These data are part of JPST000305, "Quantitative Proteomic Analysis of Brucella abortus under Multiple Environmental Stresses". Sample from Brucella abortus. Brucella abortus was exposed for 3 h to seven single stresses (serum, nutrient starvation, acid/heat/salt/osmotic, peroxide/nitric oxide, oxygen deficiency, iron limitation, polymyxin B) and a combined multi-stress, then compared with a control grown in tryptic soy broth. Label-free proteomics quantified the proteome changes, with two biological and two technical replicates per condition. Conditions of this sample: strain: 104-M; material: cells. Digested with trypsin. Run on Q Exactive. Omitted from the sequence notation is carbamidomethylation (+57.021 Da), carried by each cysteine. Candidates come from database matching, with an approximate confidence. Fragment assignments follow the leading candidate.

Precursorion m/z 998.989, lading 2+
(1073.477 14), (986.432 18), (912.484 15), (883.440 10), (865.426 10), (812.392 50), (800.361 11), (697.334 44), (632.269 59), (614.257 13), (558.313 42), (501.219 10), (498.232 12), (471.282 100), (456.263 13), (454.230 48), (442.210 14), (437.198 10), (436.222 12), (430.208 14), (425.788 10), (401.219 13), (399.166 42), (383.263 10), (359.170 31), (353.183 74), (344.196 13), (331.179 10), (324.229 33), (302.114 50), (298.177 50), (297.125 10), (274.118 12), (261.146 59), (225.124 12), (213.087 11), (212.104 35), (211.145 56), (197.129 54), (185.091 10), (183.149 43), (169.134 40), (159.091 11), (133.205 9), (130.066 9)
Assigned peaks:
471.282: y4
353.183: b3
632.269: internal PNFASD
261.146: y2
211.145: internal PL
197.129: a2
298.177: internal SPL
812.392: b7
454.230: b4
183.149: internal PL-CO
558.313: y5
212.104: internal PN
324.229: internal PLL
359.170: internal PNF
912.484: y8
430.208: internal PNFA
442.210: internal PAWS
274.118: internal WS
225.124: b2
436.222: b4-H2O
213.087: internal DP
159.091: imm. W
865.426: b8-H2O
185.091: internal SP
883.440: b8
Rank 1: [Gln->pyro-Glu]-QIQTPNFASDPAWSPLLE
Chance of being right: 99%
Molecular formula: C92H133N21O29
Calculated mass: 1995.9578 Da
Bonds covered: 9 of 17
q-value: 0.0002
Protein's organism: Brucella abortus
Order not fixed by the main ion series: Q1-I2, P5-F7, S9-D10, P11-W13, P15-L16, L17-E18